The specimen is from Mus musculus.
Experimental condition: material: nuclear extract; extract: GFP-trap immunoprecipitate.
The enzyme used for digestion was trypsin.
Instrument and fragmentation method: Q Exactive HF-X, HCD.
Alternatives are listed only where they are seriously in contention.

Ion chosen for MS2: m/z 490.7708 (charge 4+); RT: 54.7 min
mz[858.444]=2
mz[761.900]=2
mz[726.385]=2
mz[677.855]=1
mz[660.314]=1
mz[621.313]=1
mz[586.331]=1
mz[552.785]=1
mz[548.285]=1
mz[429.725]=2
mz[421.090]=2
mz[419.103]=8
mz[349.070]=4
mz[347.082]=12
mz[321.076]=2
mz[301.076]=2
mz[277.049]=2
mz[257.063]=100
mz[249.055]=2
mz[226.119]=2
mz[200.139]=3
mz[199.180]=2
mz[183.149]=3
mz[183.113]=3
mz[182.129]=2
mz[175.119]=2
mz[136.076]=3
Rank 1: QVPIAPLHLSLEDRSER, probability 90%
Modified residues: none; Theoretical neutral mass: 1959.0538 Da; Error: +0.2 ppm; Bonds covered: 6 of 16; Measured neutral mass: 1959.054 Da; Residues whose order the peaks leave open: Q1-I4, L9-E16
Assignments: y1 at 175.119, a2 at 200.139, y9 2+ at 552.785, y10 2+ at 621.313, y11 2+ at 677.855, y12 2+ at 726.385, y13 2+ at 761.900